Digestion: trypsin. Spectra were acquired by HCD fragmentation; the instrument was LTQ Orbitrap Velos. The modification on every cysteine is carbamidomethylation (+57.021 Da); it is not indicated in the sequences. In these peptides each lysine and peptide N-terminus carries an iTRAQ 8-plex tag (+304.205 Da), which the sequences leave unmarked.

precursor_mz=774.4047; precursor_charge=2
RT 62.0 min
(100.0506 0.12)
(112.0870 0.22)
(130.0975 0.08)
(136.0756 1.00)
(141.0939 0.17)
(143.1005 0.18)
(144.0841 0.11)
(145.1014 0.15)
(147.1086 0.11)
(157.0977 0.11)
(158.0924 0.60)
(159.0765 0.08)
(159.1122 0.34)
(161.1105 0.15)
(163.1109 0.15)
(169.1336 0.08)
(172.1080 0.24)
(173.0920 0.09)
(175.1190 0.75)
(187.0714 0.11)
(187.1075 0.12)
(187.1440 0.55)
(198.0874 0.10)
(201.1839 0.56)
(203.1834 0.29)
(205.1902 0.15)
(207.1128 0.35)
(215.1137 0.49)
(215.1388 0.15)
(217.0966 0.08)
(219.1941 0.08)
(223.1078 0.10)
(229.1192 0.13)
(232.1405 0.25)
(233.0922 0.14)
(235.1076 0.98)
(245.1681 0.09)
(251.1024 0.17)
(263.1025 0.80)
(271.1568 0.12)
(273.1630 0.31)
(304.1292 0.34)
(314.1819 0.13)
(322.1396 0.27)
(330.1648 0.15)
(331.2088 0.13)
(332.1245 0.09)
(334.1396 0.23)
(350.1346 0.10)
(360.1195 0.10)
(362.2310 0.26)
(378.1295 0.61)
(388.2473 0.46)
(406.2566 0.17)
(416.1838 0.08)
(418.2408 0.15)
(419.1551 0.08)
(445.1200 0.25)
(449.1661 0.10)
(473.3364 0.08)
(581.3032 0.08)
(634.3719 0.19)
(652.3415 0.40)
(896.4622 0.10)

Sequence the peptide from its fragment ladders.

The precursor ion at m/z 774.4047 carries charge 2+, so its neutral mass is 1546.795 Da.

Take water plus a proton (19.018) as the start and read the y series from the C-terminus:
y1 175.1190: +156.1012 = R
y2 232.1405: +57.0215 = G
y3 331.2088: +99.0683 = V
y4 418.2408: +87.0320 = S
y5 581.3032: +163.0624 = Y
y6 652.3415: +71.0383 = A
What is left from the last y ion to MH+: 895.46 = a stretch of undetermined residues

With a proton (1.007) as the starting point, the b ladder from the N-terminus reads:
b1 406.2566: +405.2493 = T with the terminal +304.21
b3 634.3719: +228.1153 = maybe D + L/I, or E + V; order not shown
b5 896.4622: +262.0903 = maybe D + F, or M + M; order not shown

Reading, N- to C-terminus: T[gap 228.1153][gap 262.0903]AYSVGR (unresolved stretches are given as masses).

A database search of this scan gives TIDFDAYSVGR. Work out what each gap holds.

228.1153 Da is ID, whose residues add up to 228.111.
262.0903 Da is FD, whose residues add up to 262.095.
Peptide mass: 1546.793 Da (calculated).

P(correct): 0.99
Explained peaks: 175.1190 y1; 232.1405 y2; 331.2088 y3; 418.2408 y4; 581.3032 y5; 652.3415 y6; 406.2566 b1; 634.3719 b3; 896.4622 b5; 158.0924 y1-NH3; 215.1137 y2-NH3; 314.1819 y3-NH3; 304.1292 internal AYS-H2O; 322.1396 internal AYS; 334.1396 internal FDA; 350.1346 internal DAY; 378.1295 internal DFD; 449.1661 internal DFDA; 112.0870 immonium R-NH3; 136.0756 immonium Y